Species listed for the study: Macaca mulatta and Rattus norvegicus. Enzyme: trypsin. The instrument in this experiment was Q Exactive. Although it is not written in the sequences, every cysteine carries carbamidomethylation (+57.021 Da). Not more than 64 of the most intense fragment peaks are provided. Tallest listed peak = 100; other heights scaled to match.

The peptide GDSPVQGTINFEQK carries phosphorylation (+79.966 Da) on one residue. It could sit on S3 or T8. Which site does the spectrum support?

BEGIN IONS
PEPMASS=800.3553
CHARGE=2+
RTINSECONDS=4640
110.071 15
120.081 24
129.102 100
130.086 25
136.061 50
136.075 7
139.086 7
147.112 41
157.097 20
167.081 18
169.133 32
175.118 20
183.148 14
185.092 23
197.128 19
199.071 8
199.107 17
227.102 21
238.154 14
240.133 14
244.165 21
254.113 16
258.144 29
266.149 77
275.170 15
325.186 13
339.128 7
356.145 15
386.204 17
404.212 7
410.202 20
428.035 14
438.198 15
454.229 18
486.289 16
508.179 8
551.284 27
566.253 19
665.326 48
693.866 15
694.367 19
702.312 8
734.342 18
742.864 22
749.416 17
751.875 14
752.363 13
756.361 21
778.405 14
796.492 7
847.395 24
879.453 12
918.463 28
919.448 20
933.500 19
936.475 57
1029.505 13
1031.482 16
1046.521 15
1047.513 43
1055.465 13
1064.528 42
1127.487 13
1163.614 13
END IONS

S3 fits y7 at 879.453, y8 at 936.475 and y9 at 1064.528; the alternative, T8, fails to. The residue carrying it is S3: GDS[+79.9663]PVQGTINFEQK.

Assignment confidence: very strong, 99%
Peak labels: y1 = 147.112, y2 = 275.170, y3 = 404.212, y4 = 551.284, y5 = 665.326, y6 = 778.405, y7 = 879.453, y8 = 936.475, y9 = 1064.528, y1-H2O = 129.102, y1-NH3 = 130.086, y2-NH3 = 258.144, y3-H2O = 386.204, y8-H2O = 918.463, y8-NH3 = 919.448, y9-H2O = 1046.521, y9-NH3 = 1047.513, b4-H3PO4 = 339.128, b5-H3PO4 = 438.198, b6-H3PO4 = 566.253, internal-PVQ = 325.186, immonium F = 120.081